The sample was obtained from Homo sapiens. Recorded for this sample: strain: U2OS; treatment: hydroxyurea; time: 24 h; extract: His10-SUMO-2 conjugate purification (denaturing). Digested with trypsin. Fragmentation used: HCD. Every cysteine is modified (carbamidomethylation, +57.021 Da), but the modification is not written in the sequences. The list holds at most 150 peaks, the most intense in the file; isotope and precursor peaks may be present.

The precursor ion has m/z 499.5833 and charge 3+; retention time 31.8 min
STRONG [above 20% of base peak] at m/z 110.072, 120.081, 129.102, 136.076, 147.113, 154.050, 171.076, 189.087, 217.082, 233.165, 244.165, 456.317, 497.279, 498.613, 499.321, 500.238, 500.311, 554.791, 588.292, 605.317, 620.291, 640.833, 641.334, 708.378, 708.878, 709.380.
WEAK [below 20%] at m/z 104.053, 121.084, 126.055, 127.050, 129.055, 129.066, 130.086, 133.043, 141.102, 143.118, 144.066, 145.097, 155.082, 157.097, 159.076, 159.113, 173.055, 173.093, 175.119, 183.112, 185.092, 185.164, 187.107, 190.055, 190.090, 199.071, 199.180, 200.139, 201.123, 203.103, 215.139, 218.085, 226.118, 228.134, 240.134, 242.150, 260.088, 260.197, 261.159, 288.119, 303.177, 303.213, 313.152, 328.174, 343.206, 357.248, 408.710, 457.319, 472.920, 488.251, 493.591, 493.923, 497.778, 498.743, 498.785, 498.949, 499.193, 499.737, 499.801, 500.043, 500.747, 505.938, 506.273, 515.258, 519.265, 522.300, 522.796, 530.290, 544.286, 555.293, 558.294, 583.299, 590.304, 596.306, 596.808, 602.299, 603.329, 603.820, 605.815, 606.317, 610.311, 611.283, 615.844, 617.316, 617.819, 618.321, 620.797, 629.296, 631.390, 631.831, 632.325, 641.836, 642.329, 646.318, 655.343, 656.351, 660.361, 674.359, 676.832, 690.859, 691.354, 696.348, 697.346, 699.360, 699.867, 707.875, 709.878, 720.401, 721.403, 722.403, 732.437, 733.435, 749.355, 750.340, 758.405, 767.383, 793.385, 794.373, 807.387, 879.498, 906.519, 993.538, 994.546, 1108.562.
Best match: SEATDGGFTSQIRK
Estimated probability: 0.99
Close rivals: n/a
PTMs: none
Formula: C62H101N19O24
Precursor mass error: +0.9 ppm
Explained intensity: 38%
Bonds covered: 9 of 13
Precursor neutral mass: 1495.728 Da
Residues whose order the peaks leave open: S1-E2, S10-I12
Identified fragments: imm. F = 120.08, imm. F 13C = 121.08, y1-H2O+ = 129.10, y1-NH3+ = 130.09, y1+ = 147.11, a2+ = 189.09, a2+ 13C = 190.09, b2-H2O+ = 199.07, y3-NH3++ = 200.14, b2+ = 217.08, b2+ 13C = 218.09, b3+ = 288.12, y2+ = 303.21, y9++ = 497.28, y9++ 13C = 497.78, y10++ = 554.79, y10++ 13C = 555.29, y11-H2O++ = 596.31, y11-H2O++ 13C = 596.81, y11++ = 605.32, y11++ 13C = 605.82, y11++ 13C2 = 606.32, y5+ = 631.39, y12-H2O++ = 631.83, y12++ = 640.83, y12++ 13C = 641.33, y12++ 13C2 = 641.84, y13-H2O++ = 696.35, y6+ = 732.44, y6+ 13C = 733.44, y7+ = 879.50